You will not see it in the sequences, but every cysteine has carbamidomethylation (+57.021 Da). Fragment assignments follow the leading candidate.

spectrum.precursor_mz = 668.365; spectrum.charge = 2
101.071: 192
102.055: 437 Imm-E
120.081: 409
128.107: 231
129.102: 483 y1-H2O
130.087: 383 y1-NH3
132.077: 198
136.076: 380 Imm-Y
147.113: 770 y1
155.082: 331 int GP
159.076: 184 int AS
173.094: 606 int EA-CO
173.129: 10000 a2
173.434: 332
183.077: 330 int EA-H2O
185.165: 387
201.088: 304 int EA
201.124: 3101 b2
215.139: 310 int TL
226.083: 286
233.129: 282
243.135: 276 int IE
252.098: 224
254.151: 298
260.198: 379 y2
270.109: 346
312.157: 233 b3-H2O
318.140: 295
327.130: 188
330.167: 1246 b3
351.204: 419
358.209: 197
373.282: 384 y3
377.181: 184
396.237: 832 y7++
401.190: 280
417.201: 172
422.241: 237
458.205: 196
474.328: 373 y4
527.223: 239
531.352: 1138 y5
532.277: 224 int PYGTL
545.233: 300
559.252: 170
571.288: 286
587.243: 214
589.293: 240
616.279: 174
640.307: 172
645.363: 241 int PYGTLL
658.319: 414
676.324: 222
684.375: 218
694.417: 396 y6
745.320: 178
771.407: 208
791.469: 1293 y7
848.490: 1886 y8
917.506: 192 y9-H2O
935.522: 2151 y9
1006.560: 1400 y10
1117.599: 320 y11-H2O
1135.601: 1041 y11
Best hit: SIEASGPYGTLLK
Reliability: 99%
PTMs: none
Chemical formula: C60H98N14O20
Share of listed intensity explained: 79%
Bond coverage: 11 of 12
Cleavage: one end was not made by the enzyme
Order taken from the database: S1-I2

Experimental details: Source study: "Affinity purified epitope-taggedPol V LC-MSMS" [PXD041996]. The sample derives from Arabidopsis thaliana. Recorded for this sample: strain: T87 cell line; material: cultured cells; genotype: stably expressing 3xFLAG-10xHis-NRPE1 and GFP; extract: anti-FLAG affinity purified Pol V complex; medium: JPL3 medium. Digested with trypsin. Instrument: Q Exactive; fragmentation: HCD.